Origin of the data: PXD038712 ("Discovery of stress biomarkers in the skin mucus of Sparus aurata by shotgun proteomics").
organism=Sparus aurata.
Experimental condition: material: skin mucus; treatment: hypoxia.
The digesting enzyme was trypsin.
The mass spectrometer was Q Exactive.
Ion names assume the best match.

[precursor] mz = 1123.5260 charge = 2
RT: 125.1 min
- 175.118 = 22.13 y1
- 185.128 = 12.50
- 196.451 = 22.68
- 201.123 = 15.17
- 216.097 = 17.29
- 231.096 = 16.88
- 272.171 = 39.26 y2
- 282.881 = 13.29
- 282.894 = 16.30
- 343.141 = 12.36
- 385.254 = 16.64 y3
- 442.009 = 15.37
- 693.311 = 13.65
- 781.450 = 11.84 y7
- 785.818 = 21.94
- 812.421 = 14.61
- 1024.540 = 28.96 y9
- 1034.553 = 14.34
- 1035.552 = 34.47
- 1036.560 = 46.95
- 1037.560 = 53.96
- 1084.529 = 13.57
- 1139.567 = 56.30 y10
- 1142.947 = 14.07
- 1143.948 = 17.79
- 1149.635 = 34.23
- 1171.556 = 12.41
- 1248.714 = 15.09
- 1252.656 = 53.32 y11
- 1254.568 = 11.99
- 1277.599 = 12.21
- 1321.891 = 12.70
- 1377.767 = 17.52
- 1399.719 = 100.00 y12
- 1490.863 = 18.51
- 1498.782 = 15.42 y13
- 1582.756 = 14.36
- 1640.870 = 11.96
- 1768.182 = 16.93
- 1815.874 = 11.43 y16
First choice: AETESDDVFIDENGPELLPR (confidence 99%)
PTMs: none | Molecular formula: C96H148N24O38 | Monoisotopic mass: 2245.0386 Da | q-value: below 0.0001 | Residues whose order the peaks leave open: A1-E4, S5-D7, E12-N13, G14-L17